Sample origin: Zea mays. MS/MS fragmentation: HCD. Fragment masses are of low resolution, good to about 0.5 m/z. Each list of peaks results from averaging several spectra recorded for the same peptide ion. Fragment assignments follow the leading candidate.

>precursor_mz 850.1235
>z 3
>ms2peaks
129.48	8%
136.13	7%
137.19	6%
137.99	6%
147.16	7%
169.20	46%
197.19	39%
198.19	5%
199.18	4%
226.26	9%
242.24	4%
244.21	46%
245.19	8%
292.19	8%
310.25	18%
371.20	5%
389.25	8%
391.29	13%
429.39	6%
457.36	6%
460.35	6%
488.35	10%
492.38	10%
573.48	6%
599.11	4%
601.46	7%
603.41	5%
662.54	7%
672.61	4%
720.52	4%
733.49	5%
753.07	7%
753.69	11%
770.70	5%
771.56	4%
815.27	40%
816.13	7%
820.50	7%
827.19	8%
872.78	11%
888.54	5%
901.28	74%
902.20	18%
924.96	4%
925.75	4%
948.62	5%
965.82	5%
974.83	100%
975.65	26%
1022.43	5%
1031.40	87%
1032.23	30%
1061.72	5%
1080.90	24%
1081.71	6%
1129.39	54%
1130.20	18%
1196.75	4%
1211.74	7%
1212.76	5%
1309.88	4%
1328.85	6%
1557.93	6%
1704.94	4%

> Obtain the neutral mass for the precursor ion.
Evaluating 3 × (m/z − 1.00728) gives 2547.349 Da.

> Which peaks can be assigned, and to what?
y(1) +K 147.16, y(2) +P 244.21, y(3) +F 391.29, y(4) +T 492.38, y(6) +GI 662.54, y(7) +A 733.49, y(8) +S 820.50, y(9) +Q 948.62, y(10) +L 1061.72, y(13) +PAV 1328.85, y(16)^2 +GSR 815.27, y(17)^2 +D 872.78, y(18)^2 +G 901.28, y(19)^2 +F 974.83, y(20)^2 +L 1031.40, y(21)^2 +V 1080.90, y(22)^2 +P 1129.39, b(3) +SGF 292.19, b(4) +P 389.25, b(5) +V 488.35, b(6) +L 601.46, y(2)-18 226.26, b(4)-18 371.20, a(5) 460.35, a(6) 573.48

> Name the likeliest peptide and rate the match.
1. SGFPVLFGDGSRPAVLQSAGITFPK, probability 99%

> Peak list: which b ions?
b3, b4, b5 and b6.